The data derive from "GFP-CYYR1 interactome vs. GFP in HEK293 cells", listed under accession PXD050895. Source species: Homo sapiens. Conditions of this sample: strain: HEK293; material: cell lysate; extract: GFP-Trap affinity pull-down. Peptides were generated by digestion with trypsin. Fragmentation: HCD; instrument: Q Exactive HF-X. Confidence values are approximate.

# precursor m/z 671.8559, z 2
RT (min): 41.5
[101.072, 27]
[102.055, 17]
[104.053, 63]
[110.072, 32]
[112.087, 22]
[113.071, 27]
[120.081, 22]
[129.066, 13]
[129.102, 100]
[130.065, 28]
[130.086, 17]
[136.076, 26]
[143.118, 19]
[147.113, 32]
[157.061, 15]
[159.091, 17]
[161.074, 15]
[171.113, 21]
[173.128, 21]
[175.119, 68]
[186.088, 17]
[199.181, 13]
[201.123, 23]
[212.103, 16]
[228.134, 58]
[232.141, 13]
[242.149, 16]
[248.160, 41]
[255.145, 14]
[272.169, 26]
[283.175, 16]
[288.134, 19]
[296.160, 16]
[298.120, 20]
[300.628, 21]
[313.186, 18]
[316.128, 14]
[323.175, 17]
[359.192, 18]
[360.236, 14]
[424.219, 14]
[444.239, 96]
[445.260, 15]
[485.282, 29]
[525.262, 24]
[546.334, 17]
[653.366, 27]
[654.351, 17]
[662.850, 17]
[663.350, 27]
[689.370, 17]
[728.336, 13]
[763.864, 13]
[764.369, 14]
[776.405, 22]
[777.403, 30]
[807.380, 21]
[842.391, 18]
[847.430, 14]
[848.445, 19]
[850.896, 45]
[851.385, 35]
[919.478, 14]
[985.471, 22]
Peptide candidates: {"GGIIDLEAERNR": 0.90}
PTMs: none; Theoretical neutral mass: 1341.7001 Da; Matched intensity: 21%; Backbone bonds with an ion: 4 of 11; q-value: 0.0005; Protein match: E3 ubiquitin-protein ligase RNF25 (RNF25, Q96BH1); Residues: 249-260; Measured neutral mass: 1341.697 Da
Peak labels: [(102.055, "E immonium"), (112.087, "R-NH3 immonium"), (175.119, "y1+"), (228.134, "b3+"), (444.239, "y7++"), (445.260, "y3+"), (662.850, "precursor-H2O++"), (663.350, "precursor-NH3++"), (985.471, "y8-NH3+")]